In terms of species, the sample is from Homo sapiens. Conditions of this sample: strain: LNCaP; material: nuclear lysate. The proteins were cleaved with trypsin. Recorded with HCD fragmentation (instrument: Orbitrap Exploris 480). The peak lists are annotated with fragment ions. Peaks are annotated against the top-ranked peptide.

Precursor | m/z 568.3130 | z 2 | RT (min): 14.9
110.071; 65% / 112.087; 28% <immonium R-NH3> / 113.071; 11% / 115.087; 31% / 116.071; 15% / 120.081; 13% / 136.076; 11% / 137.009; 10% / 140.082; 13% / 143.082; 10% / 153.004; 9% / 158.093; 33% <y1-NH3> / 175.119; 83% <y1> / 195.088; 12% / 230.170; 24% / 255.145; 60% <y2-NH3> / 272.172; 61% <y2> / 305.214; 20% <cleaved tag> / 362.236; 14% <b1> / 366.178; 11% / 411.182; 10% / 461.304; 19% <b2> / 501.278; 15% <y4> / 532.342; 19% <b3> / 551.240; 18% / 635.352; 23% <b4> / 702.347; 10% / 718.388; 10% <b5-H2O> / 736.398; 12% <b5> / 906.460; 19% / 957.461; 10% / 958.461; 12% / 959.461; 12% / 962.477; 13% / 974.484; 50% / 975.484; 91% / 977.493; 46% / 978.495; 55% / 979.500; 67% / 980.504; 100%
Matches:
1. [TMTpro]-GVACTQPR (firm, 99%)
PTMs: a TMTpro tag on the N-terminus | Molecular formula: C41[13C]7H83N13[15N]2O14S | Monoisotopic mass: 1134.6140 Da | Mass error: -2.3 ppm | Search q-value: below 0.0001 | From protein: ATP-dependent RNA helicase DHX15 (DHX15, O43143) | Residues: 187-194